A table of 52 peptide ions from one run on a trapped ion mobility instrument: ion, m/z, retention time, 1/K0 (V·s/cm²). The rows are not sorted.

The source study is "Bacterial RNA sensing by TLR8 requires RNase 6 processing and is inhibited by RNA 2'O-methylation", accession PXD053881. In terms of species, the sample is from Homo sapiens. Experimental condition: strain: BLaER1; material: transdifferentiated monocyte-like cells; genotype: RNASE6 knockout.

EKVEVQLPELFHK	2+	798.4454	62.2	1.034
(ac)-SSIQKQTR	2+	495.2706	11.5	0.839
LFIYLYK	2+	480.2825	68.5	0.807
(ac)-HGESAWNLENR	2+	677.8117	32.7	0.926
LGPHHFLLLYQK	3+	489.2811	47.6	0.817
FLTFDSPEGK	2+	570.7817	50.8	0.870
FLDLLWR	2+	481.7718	83.5	0.789
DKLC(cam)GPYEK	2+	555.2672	10.2	0.874
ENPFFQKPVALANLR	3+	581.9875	69.5	0.822
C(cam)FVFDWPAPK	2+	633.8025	78.1	0.903
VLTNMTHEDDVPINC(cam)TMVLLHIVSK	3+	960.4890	84.0	1.095
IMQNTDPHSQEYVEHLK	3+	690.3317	28.1	0.909
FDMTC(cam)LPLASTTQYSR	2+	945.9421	75.3	1.137
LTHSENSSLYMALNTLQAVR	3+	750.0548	77.3	0.933
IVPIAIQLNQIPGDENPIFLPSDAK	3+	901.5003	88.7	1.002
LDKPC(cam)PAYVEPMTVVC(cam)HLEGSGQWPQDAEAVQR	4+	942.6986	79.0	0.928
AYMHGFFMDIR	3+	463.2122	66.4	0.769
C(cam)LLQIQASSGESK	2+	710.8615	39.3	0.962
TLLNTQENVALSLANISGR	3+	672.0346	62.8	0.886
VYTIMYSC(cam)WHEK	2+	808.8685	50.0	1.086
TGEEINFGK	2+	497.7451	25.0	0.803
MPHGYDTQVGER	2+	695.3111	15.0	0.953
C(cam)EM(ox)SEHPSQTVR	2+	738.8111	4.5	0.953
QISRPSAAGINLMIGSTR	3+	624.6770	57.6	0.834
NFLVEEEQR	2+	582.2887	33.4	0.902
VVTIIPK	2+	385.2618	31.0	0.731
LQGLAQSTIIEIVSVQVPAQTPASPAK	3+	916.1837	87.5	1.001
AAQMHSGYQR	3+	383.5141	2.9	0.700
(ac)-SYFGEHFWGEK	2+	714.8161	73.0	0.981
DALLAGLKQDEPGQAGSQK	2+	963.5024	45.2	1.176
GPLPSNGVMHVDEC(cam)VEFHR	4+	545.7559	54.6	0.806
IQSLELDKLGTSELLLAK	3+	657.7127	78.3	0.847
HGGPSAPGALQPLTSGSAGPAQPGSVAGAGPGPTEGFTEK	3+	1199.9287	63.7	1.102
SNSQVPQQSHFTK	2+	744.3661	9.3	0.995
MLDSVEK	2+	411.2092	13.1	0.784
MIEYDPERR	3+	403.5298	19.5	0.740
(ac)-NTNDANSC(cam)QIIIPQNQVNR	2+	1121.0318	49.1	1.206
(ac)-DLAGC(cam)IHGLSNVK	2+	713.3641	50.3	0.991
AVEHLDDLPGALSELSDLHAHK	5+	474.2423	71.4	0.793
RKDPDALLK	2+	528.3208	8.6	0.887
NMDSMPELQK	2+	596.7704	34.6	0.876
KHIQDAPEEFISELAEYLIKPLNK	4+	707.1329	95.1	0.959
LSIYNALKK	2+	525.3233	35.5	0.890
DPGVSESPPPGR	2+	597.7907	13.5	0.883
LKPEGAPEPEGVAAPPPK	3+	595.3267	27.2	0.908
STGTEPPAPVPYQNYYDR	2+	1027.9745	52.4	1.148
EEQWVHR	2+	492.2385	24.5	0.822
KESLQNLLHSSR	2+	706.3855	25.8	0.969
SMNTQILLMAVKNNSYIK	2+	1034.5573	67.8	1.226
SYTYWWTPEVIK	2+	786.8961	80.7	1.049
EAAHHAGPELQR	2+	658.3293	6.2	0.925
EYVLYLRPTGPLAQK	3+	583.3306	63.2	0.840